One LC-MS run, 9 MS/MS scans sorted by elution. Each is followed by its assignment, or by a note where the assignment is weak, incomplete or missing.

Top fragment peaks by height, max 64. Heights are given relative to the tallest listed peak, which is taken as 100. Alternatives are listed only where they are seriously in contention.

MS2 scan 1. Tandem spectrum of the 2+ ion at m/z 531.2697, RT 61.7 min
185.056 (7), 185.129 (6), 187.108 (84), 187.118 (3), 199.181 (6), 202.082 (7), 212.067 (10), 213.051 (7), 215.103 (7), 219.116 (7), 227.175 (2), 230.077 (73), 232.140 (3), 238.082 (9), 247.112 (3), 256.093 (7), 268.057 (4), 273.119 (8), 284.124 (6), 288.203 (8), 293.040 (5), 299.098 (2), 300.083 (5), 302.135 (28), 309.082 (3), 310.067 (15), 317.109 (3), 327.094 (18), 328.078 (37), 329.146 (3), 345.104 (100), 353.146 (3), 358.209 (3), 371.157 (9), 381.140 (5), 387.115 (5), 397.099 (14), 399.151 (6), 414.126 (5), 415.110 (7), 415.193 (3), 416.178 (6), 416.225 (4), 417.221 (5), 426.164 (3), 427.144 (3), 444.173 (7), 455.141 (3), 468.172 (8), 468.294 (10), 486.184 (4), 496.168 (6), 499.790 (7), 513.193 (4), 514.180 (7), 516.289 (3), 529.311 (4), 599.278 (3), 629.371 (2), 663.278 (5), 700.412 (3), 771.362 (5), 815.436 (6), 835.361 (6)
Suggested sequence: M[Oxidation]VDALVGQGR
Est. probability: 45%
Observed mass: 1060.525 Da
Fragment ions: 219.116 -> a2, 232.140 -> y2, 247.112 -> b2, 417.221 -> y4, 516.289 -> y5, 629.371 -> y6, 700.412 -> y7, 815.436 -> y8

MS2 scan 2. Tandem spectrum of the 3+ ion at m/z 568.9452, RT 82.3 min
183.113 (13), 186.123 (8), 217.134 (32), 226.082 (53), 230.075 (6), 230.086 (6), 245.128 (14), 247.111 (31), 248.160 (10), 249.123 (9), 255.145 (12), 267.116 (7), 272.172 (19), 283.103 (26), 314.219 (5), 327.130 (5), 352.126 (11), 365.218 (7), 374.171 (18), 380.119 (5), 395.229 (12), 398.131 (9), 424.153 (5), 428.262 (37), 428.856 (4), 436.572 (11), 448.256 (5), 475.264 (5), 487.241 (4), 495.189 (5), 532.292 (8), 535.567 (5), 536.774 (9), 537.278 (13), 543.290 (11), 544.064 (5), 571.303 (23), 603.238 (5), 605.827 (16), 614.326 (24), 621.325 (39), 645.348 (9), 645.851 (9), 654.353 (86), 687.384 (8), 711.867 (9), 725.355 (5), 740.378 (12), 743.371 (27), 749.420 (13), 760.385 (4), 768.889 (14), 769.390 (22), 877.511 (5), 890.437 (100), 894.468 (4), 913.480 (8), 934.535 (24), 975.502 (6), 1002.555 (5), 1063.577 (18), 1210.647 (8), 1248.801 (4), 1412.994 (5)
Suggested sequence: AN[Ammonia-loss]GGDPFEGKKPEFTK
Est. probability: 75%
Observed mass: 1703.814 Da
Fragment ions: 186.123 -> internal GK, 217.134 -> internal PF-CO, 226.082 -> b3, 230.075 -> internal GGD, 245.128 -> internal PF, 248.160 -> y2, 249.123 -> internal FT, 283.103 -> b4, 314.219 -> internal GKK, 327.130 -> internal GGDP, 374.171 -> internal PFE, 380.119 -> b5-H2O, 395.229 -> y3, 398.131 -> b5, 495.189 -> b6, 532.292 -> y9++, 605.827 -> y10++, 621.325 -> y5, 645.348 -> y11-H2O++, 645.851 -> y11-H2O++ isotope, 654.353 -> y11++, 687.384 -> internal PFEGKK, 711.867 -> y12++, 740.378 -> y13++, 749.420 -> y6, 768.889 -> y14++, 769.390 -> y14++ isotope, 877.511 -> y7, 934.535 -> y8, 1063.577 -> y9, 1210.647 -> y10

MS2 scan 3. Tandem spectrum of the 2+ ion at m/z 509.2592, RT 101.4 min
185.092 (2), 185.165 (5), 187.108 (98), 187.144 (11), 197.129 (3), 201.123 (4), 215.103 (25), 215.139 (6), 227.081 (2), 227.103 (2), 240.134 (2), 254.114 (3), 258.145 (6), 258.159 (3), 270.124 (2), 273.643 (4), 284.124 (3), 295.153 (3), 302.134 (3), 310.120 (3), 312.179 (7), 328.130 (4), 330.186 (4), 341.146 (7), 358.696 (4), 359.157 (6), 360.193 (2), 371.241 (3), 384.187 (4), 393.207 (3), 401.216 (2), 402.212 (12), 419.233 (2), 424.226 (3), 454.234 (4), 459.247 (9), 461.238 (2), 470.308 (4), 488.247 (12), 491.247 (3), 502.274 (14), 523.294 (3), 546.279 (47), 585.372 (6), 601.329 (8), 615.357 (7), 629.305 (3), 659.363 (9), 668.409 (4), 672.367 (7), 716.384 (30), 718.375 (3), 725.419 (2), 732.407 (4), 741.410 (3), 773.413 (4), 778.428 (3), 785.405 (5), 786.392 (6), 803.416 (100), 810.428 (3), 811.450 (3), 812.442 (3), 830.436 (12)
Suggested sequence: DVSGISFHR
Est. probability: 99%
Calculated monoisotopic mass: 1016.5039 Da | Backbone bonds with an ion: 6 of 8 | Observed mass: 1016.504 Da | Cleavage: one end was not made by the enzyme | Order not fixed by the main ion series: D1-V2, H8-R9
Fragment ions: 187.108 -> a2, 201.123 -> internal IS, 215.103 -> b2, 240.134 -> internal SGI-H2O, 258.145 -> internal SGI, 273.643 -> y4++, 284.124 -> b3-H2O, 295.153 -> y2-NH3, 302.134 -> b3, 312.179 -> y2, 330.186 -> y5++, 341.146 -> b4-H2O, 358.696 -> y6++, 359.157 -> b4, 393.207 -> y7-H2O++, 402.212 -> y7++, 454.234 -> b5-H2O, 459.247 -> y3, 546.279 -> y4, 659.363 -> y5, 716.384 -> y6, 785.405 -> y7-H2O, 786.392 -> y7-NH3, 803.416 -> y7

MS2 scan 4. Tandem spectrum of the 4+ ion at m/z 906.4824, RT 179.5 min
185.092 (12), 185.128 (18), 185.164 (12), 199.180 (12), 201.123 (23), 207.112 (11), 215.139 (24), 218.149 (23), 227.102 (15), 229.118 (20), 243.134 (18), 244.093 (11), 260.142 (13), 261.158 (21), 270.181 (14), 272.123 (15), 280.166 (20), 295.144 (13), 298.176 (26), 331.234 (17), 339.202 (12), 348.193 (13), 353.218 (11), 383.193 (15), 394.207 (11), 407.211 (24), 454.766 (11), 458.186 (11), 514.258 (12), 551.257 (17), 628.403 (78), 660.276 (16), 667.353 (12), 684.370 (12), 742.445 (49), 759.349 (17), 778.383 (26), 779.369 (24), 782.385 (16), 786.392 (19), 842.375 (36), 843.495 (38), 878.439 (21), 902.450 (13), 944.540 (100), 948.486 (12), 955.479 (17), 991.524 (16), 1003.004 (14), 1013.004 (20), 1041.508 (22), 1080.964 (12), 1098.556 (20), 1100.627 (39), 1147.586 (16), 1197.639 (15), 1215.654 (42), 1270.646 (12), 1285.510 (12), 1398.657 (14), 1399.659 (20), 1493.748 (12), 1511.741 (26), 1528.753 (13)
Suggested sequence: MKFFIDTASLDEIKAANELGVLDGVTTNPSLIAK via the M+1 peak
Est. probability: 99%
Calculated monoisotopic mass: 3620.9012 Da | Backbone bonds with an ion: 17 of 33 | Observed mass: 3621.900 Da (M+1 peak) | Order not fixed by the main ion series: M1-K2, F4-D6, T7-S9, L10-E12, K14-N17, L19-V21, G24-V25, P29-L31, A33-K34
Fragment ions: 185.092 -> internal PS, 185.128 -> internal IA, 201.123 -> y2-NH3, 215.139 -> internal EI-CO, 218.149 -> y2, 229.118 -> internal ID, 243.134 -> internal EI, 244.093 -> internal NE, 260.142 -> b2, 261.158 -> internal FI, 270.181 -> internal LGV, 272.123 -> internal DGV, 280.166 -> internal PSL-H2O, 295.144 -> internal FF, 298.176 -> internal PSL, 331.234 -> y3, 407.211 -> b3, 628.403 -> y6, 742.445 -> y7, 782.385 -> b6, 843.495 -> y8, 944.540 -> y9, 948.486 -> b17++, 1013.004 -> b18++, 1041.508 -> b9, 1100.627 -> y11, 1147.586 -> b21++, 1197.639 -> y12-H2O, 1215.654 -> y12, 1398.657 -> b12, 1399.659 -> b12 isotope, 1493.748 -> b13-H2O, 1511.741 -> b13

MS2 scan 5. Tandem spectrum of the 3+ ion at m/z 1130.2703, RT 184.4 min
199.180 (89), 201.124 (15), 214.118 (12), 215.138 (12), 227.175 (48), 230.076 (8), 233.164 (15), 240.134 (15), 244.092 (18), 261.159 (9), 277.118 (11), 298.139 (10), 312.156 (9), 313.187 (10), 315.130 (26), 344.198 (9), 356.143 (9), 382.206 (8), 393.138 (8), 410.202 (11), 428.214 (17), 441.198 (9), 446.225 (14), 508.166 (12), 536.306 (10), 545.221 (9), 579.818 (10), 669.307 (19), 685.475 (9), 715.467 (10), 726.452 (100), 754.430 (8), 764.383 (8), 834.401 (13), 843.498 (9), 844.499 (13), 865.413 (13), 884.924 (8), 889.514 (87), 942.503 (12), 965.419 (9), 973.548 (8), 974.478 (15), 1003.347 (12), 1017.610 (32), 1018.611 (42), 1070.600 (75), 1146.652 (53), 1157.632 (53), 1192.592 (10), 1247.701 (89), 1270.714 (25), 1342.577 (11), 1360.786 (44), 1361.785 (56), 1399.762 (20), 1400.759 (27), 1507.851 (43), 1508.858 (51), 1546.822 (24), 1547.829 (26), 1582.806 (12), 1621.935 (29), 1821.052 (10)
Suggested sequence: IIYNDDSLKEYVDQALFITEKYPLLIDR via the M+1 peak
Est. probability: 65%
Lower-ranked matches: IIYN[Deamidated]DDSLKEYVDQALFITEKYPLLIDR (prob. 20%)
Observed mass: 3387.789 Da (M+1 peak)
Fragment ions (top candidate): 199.180 -> a2, 201.124 -> internal SL, 215.138 -> internal IT, 227.175 -> b2, 230.076 -> internal ND, 233.164 -> internal LF-CO, 244.092 -> internal DQ, 261.159 -> internal LF, 313.187 -> internal QAL, 315.130 -> internal DQA, 393.138 -> internal YND, 428.214 -> internal DQAL, 508.166 -> internal YNDD, 726.452 -> y6, 754.430 -> y12++, 889.514 -> y7, 1017.610 -> y8, 1018.611 -> y8 isotope, 1146.652 -> y9, 1247.701 -> y10, 1360.786 -> y11, 1361.785 -> y11 isotope, 1507.851 -> y12, 1508.858 -> y12 isotope

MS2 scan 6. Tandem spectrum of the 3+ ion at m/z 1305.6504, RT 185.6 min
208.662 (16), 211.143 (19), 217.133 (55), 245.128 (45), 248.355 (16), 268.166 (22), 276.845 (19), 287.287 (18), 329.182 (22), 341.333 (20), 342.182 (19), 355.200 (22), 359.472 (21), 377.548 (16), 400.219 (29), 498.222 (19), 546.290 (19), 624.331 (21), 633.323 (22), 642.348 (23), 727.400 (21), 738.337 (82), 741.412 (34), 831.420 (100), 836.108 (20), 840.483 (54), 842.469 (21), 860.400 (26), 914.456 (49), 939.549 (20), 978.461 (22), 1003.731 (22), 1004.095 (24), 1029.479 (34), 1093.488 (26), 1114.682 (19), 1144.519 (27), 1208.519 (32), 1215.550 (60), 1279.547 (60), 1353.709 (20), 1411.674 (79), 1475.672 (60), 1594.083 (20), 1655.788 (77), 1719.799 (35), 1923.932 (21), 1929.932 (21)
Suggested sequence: LASGAIEVVVSSIQIESNADPLPFPVADDM[Oxidation]PTSEELR via the M+2 peak
Est. probability: 40%
Lower-ranked matches: LASGAIEVVVSSIQIESN[Deamidated]ADPLPFPVADDM[Oxidation]PTSEELR via the M+1 peak (prob. 40%); LASGAIEVVVSSIQ[Deamidated]IESNADPLPFPVADDM[Oxidation]PTSEELR via the M+1 peak (prob. 10%)
Observed mass: 3913.929 Da (M+2 peak)
Fragment ions (top candidate): 211.143 -> internal PL, 217.133 -> internal PF-CO, 245.128 -> internal PF, 268.166 -> internal PVA, 329.182 -> b4, 342.182 -> internal PFP, 400.219 -> b5, 498.222 -> internal PVADD, 546.290 -> y4, 624.331 -> b7-H2O, 633.323 -> y5, 642.348 -> b7, 738.337 -> y13++, 741.412 -> b8, 831.420 -> y7, 840.483 -> b9, 860.400 -> y15++, 914.456 -> y8-CH4SO, 939.549 -> b10, 978.461 -> y8, 1093.488 -> y9, 1144.519 -> y10-CH4SO, 1208.519 -> y10, 1215.550 -> y11-CH4SO, 1279.547 -> y11, 1411.674 -> y13-CH4SO, 1475.672 -> y13, 1655.788 -> y15-CH4SO, 1719.799 -> y15, 1929.932 -> y17

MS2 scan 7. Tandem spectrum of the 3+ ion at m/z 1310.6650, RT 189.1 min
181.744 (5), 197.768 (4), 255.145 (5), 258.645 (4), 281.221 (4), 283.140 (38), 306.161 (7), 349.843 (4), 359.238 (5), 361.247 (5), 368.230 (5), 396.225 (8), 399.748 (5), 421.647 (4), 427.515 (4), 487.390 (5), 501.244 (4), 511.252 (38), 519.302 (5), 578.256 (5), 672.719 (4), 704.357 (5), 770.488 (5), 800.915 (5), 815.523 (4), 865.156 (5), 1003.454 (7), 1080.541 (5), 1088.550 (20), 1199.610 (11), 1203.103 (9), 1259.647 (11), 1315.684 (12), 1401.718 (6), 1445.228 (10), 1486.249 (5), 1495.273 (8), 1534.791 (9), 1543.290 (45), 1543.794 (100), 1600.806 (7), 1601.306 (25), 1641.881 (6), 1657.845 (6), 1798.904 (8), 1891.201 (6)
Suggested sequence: FWPGQIDPVSGDILLDEASQASGRDVFEELGAAVLAR via the M+1 peak
Est. probability: 55%
Observed mass: 3928.973 Da (M+1 peak)
Fragment ions: 283.140 -> internal PGQ, 306.161 -> a2, 359.238 -> y3, 396.225 -> internal PGQI, 511.252 -> internal PGQID, 770.488 -> y8, 1088.550 -> y21++, 1315.684 -> y25++, 1401.718 -> y27++, 1445.228 -> y28++, 1486.249 -> y29-NH3++, 1534.791 -> y30-NH3++, 1543.290 -> y30++, 1543.794 -> y30++ isotope, 1600.806 -> y31++, 1601.306 -> y31++ isotope

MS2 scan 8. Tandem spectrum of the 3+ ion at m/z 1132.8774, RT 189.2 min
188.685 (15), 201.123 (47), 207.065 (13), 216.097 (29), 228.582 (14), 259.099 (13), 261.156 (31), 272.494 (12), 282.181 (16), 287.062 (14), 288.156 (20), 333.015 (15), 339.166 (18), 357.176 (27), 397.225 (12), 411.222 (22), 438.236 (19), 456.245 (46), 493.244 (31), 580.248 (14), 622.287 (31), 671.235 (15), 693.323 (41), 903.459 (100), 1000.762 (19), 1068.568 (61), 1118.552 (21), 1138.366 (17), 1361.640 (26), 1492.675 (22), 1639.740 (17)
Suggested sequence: TVSSVVSSFFATSQLSQFMDQTNPLAEMTNK via the M+1 peak
Est. probability: 90%
Calculated monoisotopic mass: 3394.6061 Da | Backbone bonds with an ion: 11 of 30 | Observed mass: 3395.610 Da (M+1 peak) | Order not fixed by the main ion series: T1-V2, S4-Q17, D20-Q21, T22-N23, P24-L25, M28-T29, N30-K31
Fragment ions: 201.123 -> b2, 216.097 -> internal SQ, 261.156 -> y2, 282.181 -> internal PLA, 288.156 -> b3, 357.176 -> b4-H2O, 411.222 -> internal PLAE, 456.245 -> b5-H2O, 493.244 -> y4, 622.287 -> y5, 693.323 -> y6, 903.459 -> y8, 1118.552 -> y10, 1361.640 -> y12, 1492.675 -> y13, 1639.740 -> y14

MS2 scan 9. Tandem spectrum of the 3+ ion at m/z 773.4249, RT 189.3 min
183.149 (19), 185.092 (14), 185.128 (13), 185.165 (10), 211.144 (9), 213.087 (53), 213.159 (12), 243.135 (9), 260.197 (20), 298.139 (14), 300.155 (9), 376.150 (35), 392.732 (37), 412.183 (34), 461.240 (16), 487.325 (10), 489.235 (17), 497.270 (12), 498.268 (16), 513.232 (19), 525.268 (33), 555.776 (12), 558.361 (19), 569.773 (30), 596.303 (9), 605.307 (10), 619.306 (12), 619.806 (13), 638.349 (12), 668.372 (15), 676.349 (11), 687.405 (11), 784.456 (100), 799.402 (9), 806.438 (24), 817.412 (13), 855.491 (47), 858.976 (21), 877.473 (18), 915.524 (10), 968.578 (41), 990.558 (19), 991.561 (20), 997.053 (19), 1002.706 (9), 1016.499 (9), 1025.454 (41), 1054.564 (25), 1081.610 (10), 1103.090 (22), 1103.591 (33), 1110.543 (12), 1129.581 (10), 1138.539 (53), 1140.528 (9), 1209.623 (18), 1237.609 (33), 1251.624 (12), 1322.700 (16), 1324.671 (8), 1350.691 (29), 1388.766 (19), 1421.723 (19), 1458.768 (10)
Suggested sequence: IPDYLSQLGELVLAPEANIIK and a sodium ion in place of a proton (+21.982 Da), position not fixed by the fragments
Est. probability: 90%
Observed mass: 2317.253 Da
Fragment ions: 183.149 -> a2, 185.092 -> internal PD-CO, 185.128 -> internal LA, 185.165 -> internal LV-CO, 211.144 -> b2, 213.087 -> internal PD, 213.159 -> internal LV, 260.197 -> y2, 298.139 -> internal APE, 376.150 -> internal PDY, 392.732 -> y7++, 412.183 -> internal PEAN, 461.240 -> a4, 487.325 -> y4, 489.235 -> b4, 525.268 -> internal PEANI, 558.361 -> y5, 638.349 -> internal PEANII, 687.405 -> y6, 784.456 -> y7, 799.402 -> b7-H2O, 817.412 -> b7, 855.491 -> y8, 858.976 -> y16++, 915.524 -> y17++, 968.578 -> y9, 997.053 -> y18++, 1054.564 -> y19++, 1103.090 -> y20++, 1103.591 -> y20++ isotope, 1110.543 -> a10, 1138.539 -> b10, 1251.624 -> b11, 1322.700 -> a12, 1350.691 -> b12, 1388.766 -> y13

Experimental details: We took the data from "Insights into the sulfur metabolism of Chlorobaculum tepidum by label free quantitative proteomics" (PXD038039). Material from Chlorobaculum tepidum TLS was analysed. Sample details: material: whole cell lysate; time: 40 hours post incubation. Digestion of the proteins employed trypsin. The method of fragmentation was HCD.